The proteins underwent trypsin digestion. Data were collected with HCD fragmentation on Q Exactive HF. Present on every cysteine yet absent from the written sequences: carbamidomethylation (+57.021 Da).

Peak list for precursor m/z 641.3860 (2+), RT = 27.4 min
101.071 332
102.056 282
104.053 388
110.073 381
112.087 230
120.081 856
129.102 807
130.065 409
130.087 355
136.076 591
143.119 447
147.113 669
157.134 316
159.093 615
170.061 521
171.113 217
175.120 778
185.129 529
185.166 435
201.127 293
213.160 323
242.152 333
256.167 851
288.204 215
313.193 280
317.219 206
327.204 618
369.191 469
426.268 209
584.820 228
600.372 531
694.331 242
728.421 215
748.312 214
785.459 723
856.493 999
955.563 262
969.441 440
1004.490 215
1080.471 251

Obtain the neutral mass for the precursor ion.
Multiplying (m/z − 1.00728) by 2 gives a neutral mass of 1280.757 Da.

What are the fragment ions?
y1 147.113
y3 317.219
y6 600.372
y9 785.459
y10 856.493
y11 955.563
b2 185.129
b3 256.167
b4 327.204
b5 426.268
y1-H2O 129.102
y1-NH3 130.087
a2 157.134
AAV internal 242.152

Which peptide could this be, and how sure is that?
ALAAVAGGAPSVGIK 99%

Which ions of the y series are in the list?
y1, y3, y6, y9, y10 and y11.

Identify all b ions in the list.
b2, b3, b4 and b5.